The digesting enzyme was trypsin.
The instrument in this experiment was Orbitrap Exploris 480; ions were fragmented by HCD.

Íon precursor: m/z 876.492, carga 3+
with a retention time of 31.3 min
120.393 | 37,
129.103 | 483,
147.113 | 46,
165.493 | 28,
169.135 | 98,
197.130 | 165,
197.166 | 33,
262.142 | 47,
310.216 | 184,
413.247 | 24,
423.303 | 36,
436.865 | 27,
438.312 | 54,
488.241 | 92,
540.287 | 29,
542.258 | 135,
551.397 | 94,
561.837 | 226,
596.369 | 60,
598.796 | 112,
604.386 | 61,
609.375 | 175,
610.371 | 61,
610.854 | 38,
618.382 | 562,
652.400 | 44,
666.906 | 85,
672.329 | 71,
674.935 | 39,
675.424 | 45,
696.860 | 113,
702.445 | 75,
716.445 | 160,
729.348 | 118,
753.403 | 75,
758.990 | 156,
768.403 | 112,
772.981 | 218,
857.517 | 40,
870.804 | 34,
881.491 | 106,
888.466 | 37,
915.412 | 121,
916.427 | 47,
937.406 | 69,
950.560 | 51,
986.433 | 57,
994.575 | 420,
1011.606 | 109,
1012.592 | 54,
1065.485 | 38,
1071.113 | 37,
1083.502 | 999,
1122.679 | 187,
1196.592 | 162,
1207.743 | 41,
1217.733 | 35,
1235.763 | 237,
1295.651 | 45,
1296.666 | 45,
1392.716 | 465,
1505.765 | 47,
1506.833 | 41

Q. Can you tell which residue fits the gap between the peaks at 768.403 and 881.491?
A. The observed gap, 113.088, agrees with the residue mass of leucine or isoleucine (L/I), 113.084.

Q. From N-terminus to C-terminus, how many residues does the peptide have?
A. It contains 25 residues.

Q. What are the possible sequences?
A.
1) TPANRLDLLKLPVLPAGEGPSPEDK (prob. 0.99)

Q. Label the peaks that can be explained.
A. {"129.10": "y1-H2O", "147.11": "y1", "169.14": "int(PV-CO)", "197.13": "int(PV)", "262.14": "y2", "310.22": "int(LPV)", "423.30": "int(LPVL)", "438.31": "int(KLPV)", "488.24": "y4", "540.29": "b5", "542.26": "y11++", "561.84": "b10++", "598.80": "y12++", "609.38": "b11-H2O++", "618.38": "b11++", "666.91": "b12++", "672.33": "y6", "696.86": "y14++", "716.45": "b13++", "729.35": "y7", "753.40": "y15++", "768.40": "b7", "772.98": "b14++", "870.80": "precursor-NH3+++", "881.49": "b8", "915.41": "y9", "986.43": "y10", "994.58": "b9", "1065.49": "y11-H2O", "1083.50": "y11", "1122.68": "b10", "1196.59": "y12", "1217.73": "b11-H2O", "1235.76": "b11", "1295.65": "y13", "1392.72": "y14", "1505.77": "y15"}